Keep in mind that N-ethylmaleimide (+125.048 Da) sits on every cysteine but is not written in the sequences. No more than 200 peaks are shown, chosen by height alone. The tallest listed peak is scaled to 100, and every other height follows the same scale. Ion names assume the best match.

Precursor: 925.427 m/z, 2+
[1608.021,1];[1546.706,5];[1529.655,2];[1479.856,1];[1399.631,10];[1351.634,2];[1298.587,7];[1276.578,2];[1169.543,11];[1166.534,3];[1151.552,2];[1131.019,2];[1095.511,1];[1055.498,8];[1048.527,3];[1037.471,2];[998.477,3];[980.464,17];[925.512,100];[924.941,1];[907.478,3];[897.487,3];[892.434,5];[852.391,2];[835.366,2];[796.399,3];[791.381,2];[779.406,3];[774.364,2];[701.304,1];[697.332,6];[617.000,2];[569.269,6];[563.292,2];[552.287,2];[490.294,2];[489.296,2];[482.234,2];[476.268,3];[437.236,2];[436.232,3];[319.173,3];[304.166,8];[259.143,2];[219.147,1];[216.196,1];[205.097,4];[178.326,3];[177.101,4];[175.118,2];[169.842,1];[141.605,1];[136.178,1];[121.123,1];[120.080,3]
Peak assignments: 120.080 = imm. F, 175.118 = y(1)+, 177.101 = a(2)+, 205.097 = b(2)+, 304.166 = b(3)+, 319.173 = y(3)+, 482.234 = y(4)+, 552.287 = b(5)+, 569.269 = y(5)+, 697.332 = y(6)+, 796.399 = y(7)+, 835.366 = b(8)-NH3+, 852.391 = b(8)+, 980.464 = y(8)-H2O+, 998.477 = y(8)+, 1037.471 = y(9)-H2O+, 1055.498 = y(9)+, 1151.552 = y(10)-H2O+, 1169.543 = y(10)+, 1298.587 = y(11)+, 1399.631 = y(12)+, 1529.655 = y(13)-NH3+, 1546.706 = y(13)+
Rank 1: GFVFTENGW(ox)VQSYGSR, probability 0.90
Elemental formula: C84H116N22O26
Calculated mass: 1848.8431 Da
Explained intensity: 41%
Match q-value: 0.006
Residues whose order the peaks leave open: G1-F2, G14-S15

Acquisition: Species listed for the study: Yarrowia lipolytica and Rhodotorula toruloides. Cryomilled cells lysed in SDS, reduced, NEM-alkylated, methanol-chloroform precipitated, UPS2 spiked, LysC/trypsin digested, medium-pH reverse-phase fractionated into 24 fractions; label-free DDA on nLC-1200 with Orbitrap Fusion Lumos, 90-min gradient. The sample: strain: IFO0880; material: cells; method: label-free data-dependent acquisition, Orbitrap Fusion Lumos. Digest: trypsin. Note that fragmentation was by HCD.